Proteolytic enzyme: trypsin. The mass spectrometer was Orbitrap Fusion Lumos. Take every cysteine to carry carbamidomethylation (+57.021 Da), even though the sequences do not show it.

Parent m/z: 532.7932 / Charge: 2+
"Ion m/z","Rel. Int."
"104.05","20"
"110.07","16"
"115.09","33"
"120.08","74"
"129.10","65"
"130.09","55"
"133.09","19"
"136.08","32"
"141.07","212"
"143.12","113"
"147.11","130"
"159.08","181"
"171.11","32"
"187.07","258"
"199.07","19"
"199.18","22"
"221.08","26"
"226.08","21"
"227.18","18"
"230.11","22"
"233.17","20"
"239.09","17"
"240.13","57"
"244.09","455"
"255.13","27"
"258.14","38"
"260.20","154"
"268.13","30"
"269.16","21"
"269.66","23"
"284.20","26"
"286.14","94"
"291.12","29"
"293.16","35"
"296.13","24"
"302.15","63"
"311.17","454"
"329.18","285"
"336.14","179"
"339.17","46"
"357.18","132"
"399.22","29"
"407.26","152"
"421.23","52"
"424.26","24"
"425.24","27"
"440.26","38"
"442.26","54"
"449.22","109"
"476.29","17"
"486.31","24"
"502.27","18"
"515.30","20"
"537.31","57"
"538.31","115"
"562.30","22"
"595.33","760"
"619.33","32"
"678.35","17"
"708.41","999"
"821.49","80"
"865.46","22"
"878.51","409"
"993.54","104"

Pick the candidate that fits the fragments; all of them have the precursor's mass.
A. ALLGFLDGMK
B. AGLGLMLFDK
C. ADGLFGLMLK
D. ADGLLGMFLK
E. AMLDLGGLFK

Answer: D, ADGLLGMFLK.

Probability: 0.99
Assignments: 147.11 (y1+); 260.20 (y2+); 407.26 (y3+); 538.31 (y4+); 595.33 (y5+); 708.41 (y6+); 821.49 (y7+); 878.51 (y8+); 993.54 (y9+); 187.07 (b2+); 244.09 (b3+); 357.18 (b4+); 129.10 (y1-H2O+); 130.09 (y1-NH3+); 226.08 (b3-H2O+); 339.17 (b4-H2O+); 159.08 (a2+); 329.18 (a4+); 143.12 (int. GL-CO); 171.11 (int. GL); 199.18 (int. LL-CO); 227.18 (int. LL); 284.20 (int. GLL); 286.14 (int. DGL); 302.15 (int. LGM); 336.14 (int. GMF); 399.22 (int. DGLL); 449.22 (int. LGMF); 104.05 (imm(M)); 120.08 (imm(F))